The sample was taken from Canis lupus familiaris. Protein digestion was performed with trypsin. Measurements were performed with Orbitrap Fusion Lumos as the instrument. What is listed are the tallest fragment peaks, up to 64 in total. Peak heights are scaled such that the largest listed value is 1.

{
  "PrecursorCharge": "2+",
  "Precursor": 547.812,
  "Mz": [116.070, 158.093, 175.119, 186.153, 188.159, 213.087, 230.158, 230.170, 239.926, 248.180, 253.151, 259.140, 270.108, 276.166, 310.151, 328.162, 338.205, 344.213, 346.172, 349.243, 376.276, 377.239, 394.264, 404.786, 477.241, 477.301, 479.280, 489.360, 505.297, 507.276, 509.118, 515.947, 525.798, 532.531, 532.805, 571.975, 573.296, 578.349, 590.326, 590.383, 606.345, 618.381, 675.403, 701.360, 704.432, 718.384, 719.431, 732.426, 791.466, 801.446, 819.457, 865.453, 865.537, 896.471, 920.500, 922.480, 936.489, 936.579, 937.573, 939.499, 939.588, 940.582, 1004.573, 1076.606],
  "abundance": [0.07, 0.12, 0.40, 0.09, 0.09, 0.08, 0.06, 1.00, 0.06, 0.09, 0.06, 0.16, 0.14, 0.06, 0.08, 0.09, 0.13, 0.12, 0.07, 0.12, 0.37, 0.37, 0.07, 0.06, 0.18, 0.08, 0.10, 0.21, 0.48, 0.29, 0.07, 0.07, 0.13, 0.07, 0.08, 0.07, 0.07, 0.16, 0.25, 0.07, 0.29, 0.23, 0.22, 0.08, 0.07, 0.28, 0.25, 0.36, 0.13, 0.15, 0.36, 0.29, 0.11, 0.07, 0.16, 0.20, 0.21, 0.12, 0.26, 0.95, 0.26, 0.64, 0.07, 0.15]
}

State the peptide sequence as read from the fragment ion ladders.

Neutral precursor mass: 1093.609 Da, from m/z 547.812 at charge 2+.

Starting from water plus a proton (19.018), the y series reads from the C-terminus:
y1 175.119: +156.101 = R
y2 276.166: +101.047 = T
y? 477.241: +201.075 = a gap, perhaps N + S
y? 590.326: +113.085 = L/I
y? 718.384: +128.058 = Q
Taking the last y ion from MH+ leaves 376.23 = F with the terminal +229.16

Reading the b ions from the N-terminus, with a proton (1.007) as the start:
b1 377.239: +376.232 = F with the terminal +229.16
b2 505.297: +128.058 = Q
b3 618.381: +113.084 = L/I
b4 675.403: +57.022 = G
b5 732.426: +57.023 = G
b6 819.457: +87.031 = S
b7 920.500: +101.043 = T
Remainder from the last b ion to MH+ minus water: 156.11 = R

The assignment is (tmt)-FQLGGSTR, and calculation gives its mass as 1093.608 Da. The masses do not tell L from I, so that choice is not read from the ladders.

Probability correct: 99%
Fragment matches: [(158.09, "y1-NH3"), (175.12, "y1"), (230.17, "intact tag"), (259.14, "y2-NH3"), (276.17, "y2"), (346.17, "y3-NH3"), (349.24, "a1"), (377.24, "b1"), (477.24, "y5"), (477.30, "a2"), (505.30, "b2"), (573.30, "y6-NH3"), (590.33, "y6"), (590.38, "a3"), (618.38, "b3"), (675.40, "b4"), (701.36, "y7-NH3"), (704.43, "a5"), (718.38, "y7"), (732.43, "b5"), (791.47, "a6"), (801.45, "b6-H2O"), (819.46, "b6"), (920.50, "b7")]